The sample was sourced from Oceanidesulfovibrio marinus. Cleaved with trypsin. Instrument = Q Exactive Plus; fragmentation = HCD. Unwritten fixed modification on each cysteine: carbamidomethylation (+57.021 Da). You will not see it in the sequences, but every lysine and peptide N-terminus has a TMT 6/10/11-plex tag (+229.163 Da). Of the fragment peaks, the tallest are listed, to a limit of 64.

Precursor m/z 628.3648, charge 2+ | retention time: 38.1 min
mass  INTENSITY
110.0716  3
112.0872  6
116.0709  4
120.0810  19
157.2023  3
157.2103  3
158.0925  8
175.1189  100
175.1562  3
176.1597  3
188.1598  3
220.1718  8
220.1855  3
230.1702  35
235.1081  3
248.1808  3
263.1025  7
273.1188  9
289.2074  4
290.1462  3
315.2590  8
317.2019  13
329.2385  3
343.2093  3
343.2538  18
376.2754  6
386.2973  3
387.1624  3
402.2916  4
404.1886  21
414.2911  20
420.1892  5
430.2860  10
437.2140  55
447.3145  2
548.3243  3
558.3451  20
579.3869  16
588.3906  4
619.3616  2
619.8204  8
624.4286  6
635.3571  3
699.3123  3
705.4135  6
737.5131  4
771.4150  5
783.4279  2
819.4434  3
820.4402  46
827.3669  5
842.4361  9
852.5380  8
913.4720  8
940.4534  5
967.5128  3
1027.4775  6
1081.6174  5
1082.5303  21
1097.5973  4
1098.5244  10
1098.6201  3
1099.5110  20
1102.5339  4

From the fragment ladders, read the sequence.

For the precursor at m/z 628.3648 in charge state 2+, the neutral mass is 1254.715 Da.

Stepping through the y ions from the C-terminus, beginning from water plus a proton (19.018):
y1 175.1189: +156.1011 = R
y2 290.1462: +115.0273 = D
y3 404.1886: +114.0424 = N
y 842.4361: +438.2475 = residues not identified by this step
y 913.4720: +71.0359 = A
Gap between the last y ion and the whole peptide (MH+): 342.25 = L/I with the terminal +229.16

b series (read from the N-terminus; start 1.007, a proton):
b1 343.2538: +342.2465 = L/I with the terminal +229.16
b2 414.2911: +71.0373 = A
b4 624.4286: +210.1375 = possibly L/I + P (order not shown)
b5 737.5131: +113.0845 = L/I
b6 852.5380: +115.0249 = D
b8 1081.6174: +229.0794 = possibly D + N (order not shown)
MH+ less water exceeds the last b ion by 156.09, corresponding to R

So far the sequence reads LA<gap 210.1375>LDNDR, with masses in place of the unread parts. L = Leu or Ile.

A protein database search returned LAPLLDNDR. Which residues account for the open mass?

Gap 210.1375 -> PL (210.137)
Whole peptide: calculated 1254.713 Da, measured 1254.715.

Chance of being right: 0.99
Assignments: 175.1189 is y1+, 290.1462 is y2+, 404.1886 is y3+, 842.4361 is y7+, 913.4720 is y8+, 343.2538 is b1+, 414.2911 is b2+, 624.4286 is b4+, 737.5131 is b5+, 852.5380 is b6+, 1081.6174 is b8+, 158.0925 is y1-NH3+, 273.1188 is y2-NH3+, 387.1624 is y3-NH3+, 315.2590 is a1+, 386.2973 is a2+, 619.3616 is precursor-H2O++, 112.0872 is immonium R-NH3, 230.1702 is cleaved tag
Probable second peptide in the scan: SIQFDFDR, charge 2, m/z 628.83; its peaks: 430.2860 is b2+, 437.2140 is y3+, 558.3451 is b3+, 699.3123 is y5+, 705.4135 is b4+, 820.4402 is b5+, 827.3669 is y6+, 940.4534 is y7+, 967.5128 is b6+, 1082.5303 is b7+